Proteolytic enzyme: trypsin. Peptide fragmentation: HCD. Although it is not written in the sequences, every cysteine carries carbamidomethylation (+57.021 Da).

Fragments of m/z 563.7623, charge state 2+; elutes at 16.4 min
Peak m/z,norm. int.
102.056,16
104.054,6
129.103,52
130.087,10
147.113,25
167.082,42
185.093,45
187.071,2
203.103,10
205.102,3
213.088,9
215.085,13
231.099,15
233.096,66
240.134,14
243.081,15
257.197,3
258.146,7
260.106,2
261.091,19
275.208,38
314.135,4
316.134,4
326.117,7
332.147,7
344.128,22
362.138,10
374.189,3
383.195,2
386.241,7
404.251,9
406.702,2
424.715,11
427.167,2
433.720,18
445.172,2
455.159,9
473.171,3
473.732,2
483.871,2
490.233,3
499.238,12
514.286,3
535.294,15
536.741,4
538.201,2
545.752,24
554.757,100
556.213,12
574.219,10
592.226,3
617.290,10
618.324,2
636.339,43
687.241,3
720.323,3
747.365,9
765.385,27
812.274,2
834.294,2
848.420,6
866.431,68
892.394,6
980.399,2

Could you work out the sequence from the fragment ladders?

Precursor at m/z 563.7623 and 2+, hence neutral mass 1125.510 Da.

The y series is read from the C-terminus and starts from water plus a proton (19.018):
y1 147.113: +128.095 = K
y2 275.208: +128.095 = K
y3 404.251: +129.043 = E
y4 535.294: +131.043 = M
y5 636.339: +101.045 = T
y6 765.385: +129.046 = E
y7 866.431: +101.046 = T
From the end of the y ladder to the whole peptide (MH+): 260.09 = a mass that would fit E + M

We read the b series from the N-terminus, starting from a proton (1.007):
b2 261.091: +260.084 = a mass that would fit E + M
b3 362.138: +101.047 = T
b5 592.226: +230.088 = a mass that would fit E + T

Result: [260.084]TETMEKK, incomplete where a mass is shown.

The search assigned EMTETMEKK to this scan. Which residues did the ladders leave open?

- EM: calculated 260.083, observed 260.084
Total: 1125.505 Da calculated, 1125.510 Da from the precursor.

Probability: 99%
Interpreted peaks: {"102.056": "a1", "104.054": "immonium M", "129.103": "y1-H2O", "130.087": "y1-NH3", "147.113": "y1", "203.103": "internal TE-CO", "213.088": "internal TE-H2O", "231.099": "internal TE", "233.096": "a2", "240.134": "internal EK-H2O", "243.081": "b2-H2O", "257.197": "y2-H2O", "258.146": "internal EK", "261.091": "b2", "275.208": "y2", "314.135": "internal TET-H2O", "332.147": "internal TET", "344.128": "b3-H2O", "362.138": "b3", "374.189": "y6-H2O++", "383.195": "y6++", "386.241": "y3-H2O", "404.251": "y3", "424.715": "y7-H2O++", "433.720": "y7++", "473.171": "b4-H2O", "490.233": "y8-H2O++", "499.238": "y8++", "535.294": "y4", "554.757": "p-H2O++", "574.219": "b5-H2O", "592.226": "b5", "618.324": "y5-H2O", "636.339": "y5", "747.365": "y6-H2O", "765.385": "y6", "848.420": "y7-H2O", "866.431": "y7"}